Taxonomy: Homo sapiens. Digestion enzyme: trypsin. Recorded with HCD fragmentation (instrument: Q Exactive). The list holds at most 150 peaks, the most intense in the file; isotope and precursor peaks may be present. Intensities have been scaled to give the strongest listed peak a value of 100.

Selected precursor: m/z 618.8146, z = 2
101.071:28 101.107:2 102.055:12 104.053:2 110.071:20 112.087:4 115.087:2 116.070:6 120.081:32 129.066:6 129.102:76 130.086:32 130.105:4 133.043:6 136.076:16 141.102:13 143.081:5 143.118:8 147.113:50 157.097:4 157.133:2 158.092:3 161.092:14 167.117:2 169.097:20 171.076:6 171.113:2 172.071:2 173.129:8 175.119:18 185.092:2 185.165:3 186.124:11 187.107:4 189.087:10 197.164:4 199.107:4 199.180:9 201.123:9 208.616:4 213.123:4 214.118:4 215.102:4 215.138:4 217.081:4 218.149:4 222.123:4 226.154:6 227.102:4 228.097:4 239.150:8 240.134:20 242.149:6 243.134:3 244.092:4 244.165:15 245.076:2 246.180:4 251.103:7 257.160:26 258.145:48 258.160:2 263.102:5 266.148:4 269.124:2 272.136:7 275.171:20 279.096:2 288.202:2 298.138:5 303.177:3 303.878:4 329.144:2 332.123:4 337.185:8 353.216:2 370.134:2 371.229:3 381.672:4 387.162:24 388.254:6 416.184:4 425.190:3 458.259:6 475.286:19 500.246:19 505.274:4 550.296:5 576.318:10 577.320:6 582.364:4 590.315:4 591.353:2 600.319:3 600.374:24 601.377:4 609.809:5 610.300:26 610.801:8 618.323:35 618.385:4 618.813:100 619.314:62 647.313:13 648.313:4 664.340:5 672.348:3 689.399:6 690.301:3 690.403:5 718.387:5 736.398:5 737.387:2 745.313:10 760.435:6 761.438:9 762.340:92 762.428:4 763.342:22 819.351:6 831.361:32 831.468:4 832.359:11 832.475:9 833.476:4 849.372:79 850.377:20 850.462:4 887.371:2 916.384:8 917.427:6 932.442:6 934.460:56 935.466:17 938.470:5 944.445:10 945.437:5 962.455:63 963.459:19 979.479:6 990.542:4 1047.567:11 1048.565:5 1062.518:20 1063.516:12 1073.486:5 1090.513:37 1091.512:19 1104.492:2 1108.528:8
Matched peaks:
618.813  p++
762.340  b6
849.372  b7
129.102  y1-H2O
962.455  b8
619.314  p++ M+1
934.460  a8
147.113  y1
258.145  y2-NH3
1090.513  b9
130.086  y1-NH3
120.081  imm. F
831.361  b7-H2O
101.071  imm. Q
610.300  p-NH3++
257.160  y2-H2O
387.162  b3
763.342  b6 M+1
275.171  y2
850.377  b7 M+1
1062.518  a9
500.246  b4
1091.512  b9 M+1
963.459  b8 M+1
475.286  y4
935.466  a8 M+1
647.313  b5
1063.516  a9 M+1
832.359  b7-H2O M+1
944.445  b8-H2O
745.313  b6-NH3
201.123  internal SL
610.801  p-NH3++ M+1
173.129  internal SL-CO
272.136  b2
458.259  y4-NH3
388.254  y3
242.149  internal LQ
945.437  b8-NH3
1073.486  b9-NH3
263.102  internal FD
609.809  p-H2O++
850.462  y7
648.313  b5 M+1
416.184  b7-H2O++
590.315  y5
381.672  b6++
130.105  y1-H2O M+1
112.087  imm. R-NH3
371.229  y3-NH3
425.190  b7++
370.134  b3-NH3
101.107  imm. K
737.387  y6
What it could be:
  RN(deam)DIFDSLQK	0.90
Modified residues: deamidation on N2; Chemical formula: C53H85N15O19; Calculated monoisotopic mass: 1235.6146 Da; Mass error: +0.0 ppm; Bonds covered: 8 of 9; Taxon: Homo sapiens; Observed mass: 1235.615 Da; Stretches of unproven order: R1-N2